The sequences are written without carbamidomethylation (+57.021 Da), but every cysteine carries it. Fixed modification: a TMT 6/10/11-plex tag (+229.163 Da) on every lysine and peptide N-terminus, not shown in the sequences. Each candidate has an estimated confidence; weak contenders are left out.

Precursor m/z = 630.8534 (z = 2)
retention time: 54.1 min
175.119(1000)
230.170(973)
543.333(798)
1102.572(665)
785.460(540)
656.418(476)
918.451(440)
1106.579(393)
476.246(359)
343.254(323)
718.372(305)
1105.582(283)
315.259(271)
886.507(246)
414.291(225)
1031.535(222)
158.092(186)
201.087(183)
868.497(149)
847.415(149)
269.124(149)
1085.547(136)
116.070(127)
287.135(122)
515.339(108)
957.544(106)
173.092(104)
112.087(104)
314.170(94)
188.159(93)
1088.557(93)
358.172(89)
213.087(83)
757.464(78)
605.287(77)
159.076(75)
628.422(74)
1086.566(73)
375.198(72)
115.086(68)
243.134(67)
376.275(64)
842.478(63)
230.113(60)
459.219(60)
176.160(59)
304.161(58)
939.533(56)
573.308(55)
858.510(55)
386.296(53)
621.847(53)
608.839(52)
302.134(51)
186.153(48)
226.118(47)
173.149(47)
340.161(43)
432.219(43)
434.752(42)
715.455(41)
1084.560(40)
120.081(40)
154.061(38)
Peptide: LAEIETAQ(deam)R
Confidence in the match: confident, 99%
Competing matches: none close
Modified residues: deamidation on Q8; Calculated mass: 1259.6924 Da; Intensity explained: 72%; Bonds covered: 8 of 8; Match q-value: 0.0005; Precursor neutral mass: 1259.692 Da
Peak assignments: 175.119 y1 | 304.161 y2 | 375.198 y3 | 476.246 y4 | 605.287 y5 | 718.372 y6 | 847.415 y7 | 918.451 y8 | 343.254 b1 | 414.291 b2 | 543.333 b3 | 656.418 b4 | 785.460 b5 | 886.507 b6 | 957.544 b7 | 158.092 y1-NH3 | 287.135 y2-NH3 | 358.172 y3-NH3 | 459.219 y4-NH3 | 230.113 y4-NH3++ | 868.497 b6-H2O | 939.533 b7-H2O | 315.259 a1 | 386.296 a2 | 515.339 a3 | 628.422 a4 | 757.464 a5 | 858.510 a6 | 621.847 precursor-H2O++ | 173.092 int(TA) | 201.087 int(AE) | 243.134 int(EI) | 302.134 int(ETA) | 314.170 int(AEI) | 112.087 immonium R-NH3 | 230.170 whole tag

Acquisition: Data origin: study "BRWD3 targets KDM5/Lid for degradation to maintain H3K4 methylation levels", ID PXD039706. Derived from Drosophila melanogaster. Sample details: material: embryos; time: 18-24 h after egg laying; extract: anti-HA immunoprecipitation; mixed conditions: BRWD3-HA IP and Oregon-R control IP, 3 replicates each. Proteins were digested with trypsin. Precursors were fragmented using HCD; instrument: Orbitrap Fusion.